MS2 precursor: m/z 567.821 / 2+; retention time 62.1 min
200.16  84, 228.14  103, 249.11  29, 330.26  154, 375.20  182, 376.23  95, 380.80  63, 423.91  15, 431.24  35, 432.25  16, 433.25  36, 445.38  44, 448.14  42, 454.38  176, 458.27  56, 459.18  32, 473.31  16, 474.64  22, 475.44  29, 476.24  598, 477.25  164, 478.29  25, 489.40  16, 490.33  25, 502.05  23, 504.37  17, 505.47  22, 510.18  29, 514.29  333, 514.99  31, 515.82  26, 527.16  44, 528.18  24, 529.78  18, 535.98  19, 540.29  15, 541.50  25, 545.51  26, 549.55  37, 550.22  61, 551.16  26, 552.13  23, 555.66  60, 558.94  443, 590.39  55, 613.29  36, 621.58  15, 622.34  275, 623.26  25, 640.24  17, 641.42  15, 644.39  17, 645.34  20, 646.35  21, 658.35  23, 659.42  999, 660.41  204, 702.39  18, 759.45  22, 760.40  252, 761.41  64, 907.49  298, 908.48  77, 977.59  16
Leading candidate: NIFTPEGK[TMT6plex]
P(correct): 98%
Elemental formula: C49[13C]4H84N11[15N]O15
Backbone bonds with an ion: 5 of 7
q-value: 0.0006
Neutral mass: 1133.627 Da
Order not fixed by the main ion series: N1-I2, P5-E6
Assignments:
200.16  84 = a2, 228.14  103 = b2, 249.11  29 = n/a, 330.26  154 = y4^2, 375.20  182 = b3, 376.23  95 = y1, 380.80  63 = y5^2, 423.91  15 = n/a, 431.24  35 = n/a, 432.25  16 = n/a, 433.25  36 = y2, 445.38  44 = n/a, 448.14  42 = n/a, 454.38  176 = y6^2, 458.27  56 = b4-H2O, 459.18  32 = n/a, 473.31  16 = n/a, 474.64  22 = n/a, 475.44  29 = n/a, 476.24  598 = b4, 477.25  164 = b4+i, 478.29  25 = n/a, 489.40  16 = n/a, 490.33  25 = n/a, 502.05  23 = n/a, 504.37  17 = n/a, 505.47  22 = n/a, 510.18  29 = n/a, 514.29  333 = n/a, 514.99  31 = n/a, 515.82  26 = n/a, 527.16  44 = n/a, 528.18  24 = n/a, 529.78  18 = n/a, 535.98  19 = n/a, 540.29  15 = n/a, 541.50  25 = n/a, 545.51  26 = n/a, 549.55  37 = n/a, 550.22  61 = n/a, 551.16  26 = n/a, 552.13  23 = n/a, 555.66  60 = n/a, 558.94  443 = prec-H2O^2, 590.39  55 = n/a, 613.29  36 = n/a, 621.58  15 = n/a, 622.34  275 = n/a, 623.26  25 = n/a, 640.24  17 = n/a, 641.42  15 = n/a, 644.39  17 = n/a, 645.34  20 = n/a, 646.35  21 = n/a, 658.35  23 = n/a, 659.42  999 = y4, 660.41  204 = y4+i, 702.39  18 = n/a, 759.45  22 = b7, 760.40  252 = y5, 761.41  64 = y5+i, 907.49  298 = y6, 908.48  77 = y6+i, 977.59  16 = n/a

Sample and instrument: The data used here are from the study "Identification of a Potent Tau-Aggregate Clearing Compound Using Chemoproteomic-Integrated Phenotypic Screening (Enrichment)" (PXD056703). The sample was prepared from Homo sapiens. Conditions of this sample: strain: SH-SY5Y; material: cell lysate; extract: streptavidin enrichment of probe-labelled proteins. enzyme=trypsin. Fragmentation was carried out by CID, with Orbitrap Fusion Lumos as the instrument. Fragment masses are of low resolution, good to about 0.5 m/z.